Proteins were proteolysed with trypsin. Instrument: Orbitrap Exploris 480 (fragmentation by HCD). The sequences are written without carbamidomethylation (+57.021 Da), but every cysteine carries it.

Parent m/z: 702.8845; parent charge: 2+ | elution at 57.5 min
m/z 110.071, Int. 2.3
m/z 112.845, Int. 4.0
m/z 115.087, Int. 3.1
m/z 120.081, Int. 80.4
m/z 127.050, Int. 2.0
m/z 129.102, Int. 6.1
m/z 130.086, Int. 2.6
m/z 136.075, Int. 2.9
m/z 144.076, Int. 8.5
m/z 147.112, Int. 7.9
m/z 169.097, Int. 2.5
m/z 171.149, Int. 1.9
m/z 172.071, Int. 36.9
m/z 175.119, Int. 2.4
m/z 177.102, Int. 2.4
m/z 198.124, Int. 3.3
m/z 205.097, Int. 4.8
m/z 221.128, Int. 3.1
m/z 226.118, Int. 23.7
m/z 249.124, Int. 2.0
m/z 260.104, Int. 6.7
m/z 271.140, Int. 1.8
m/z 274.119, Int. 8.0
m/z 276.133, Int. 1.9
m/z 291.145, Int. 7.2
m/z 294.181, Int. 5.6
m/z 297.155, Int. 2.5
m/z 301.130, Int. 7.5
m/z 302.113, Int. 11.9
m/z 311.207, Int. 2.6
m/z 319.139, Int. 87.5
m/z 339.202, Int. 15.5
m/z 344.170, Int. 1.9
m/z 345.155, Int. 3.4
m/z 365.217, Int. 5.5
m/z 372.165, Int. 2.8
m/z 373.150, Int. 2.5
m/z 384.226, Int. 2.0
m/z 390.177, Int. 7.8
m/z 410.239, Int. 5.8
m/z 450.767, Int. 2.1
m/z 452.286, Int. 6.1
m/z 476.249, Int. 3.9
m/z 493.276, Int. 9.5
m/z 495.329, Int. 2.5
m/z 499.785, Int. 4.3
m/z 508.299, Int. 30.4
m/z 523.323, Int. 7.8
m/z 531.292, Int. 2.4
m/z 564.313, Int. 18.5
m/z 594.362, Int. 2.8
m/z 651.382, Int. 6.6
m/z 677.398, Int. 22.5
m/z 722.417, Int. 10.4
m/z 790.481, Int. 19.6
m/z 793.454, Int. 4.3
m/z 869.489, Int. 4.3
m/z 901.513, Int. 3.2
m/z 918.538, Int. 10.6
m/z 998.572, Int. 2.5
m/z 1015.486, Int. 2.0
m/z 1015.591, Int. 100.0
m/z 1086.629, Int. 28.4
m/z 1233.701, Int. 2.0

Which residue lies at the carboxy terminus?
Lysine [K].

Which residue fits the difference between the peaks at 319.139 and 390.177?
The spacing of 71.038 matches alanine (A), whose residue mass is 71.037.

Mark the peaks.
147.112  y1
294.181  y2
365.217  y3
493.276  y4
564.313  y5
677.398  y6
339.202  y6^2+
790.481  y7
918.538  y8
1015.591  y9
508.299  y9^2+
1086.629  y10
1233.701  y11
172.071  b2
319.139  b3
390.177  b4
129.102  y1-H2O
130.086  y1-NH3
476.249  y4-NH3
901.513  y8-NH3
998.572  y9-NH3
499.785  y9-NH3^2+
301.130  b3-H2O
302.113  b3-NH3
372.165  b4-H2O
373.150  b4-NH3
144.076  a2
291.145  a3
169.097  internal-AP
177.102  internal-GF-CO
198.124  internal-PQ-CO
205.097  internal-GF
226.118  internal-PQ
271.140  internal-AQA
276.133  internal-GFA
297.155  internal-APQ
384.226  internal-LAQA
410.239  internal-APQI
452.286  internal-PQIL
523.323  internal-PQILA
651.382  internal-PQILAQ
120.081  imm(F)

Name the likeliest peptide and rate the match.
NGFAPQILAQAFK (very strong)

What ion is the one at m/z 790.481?
The signal at m/z 790.481 is annotated y7: the last 7 residues (ILAQAFK), charge 1+.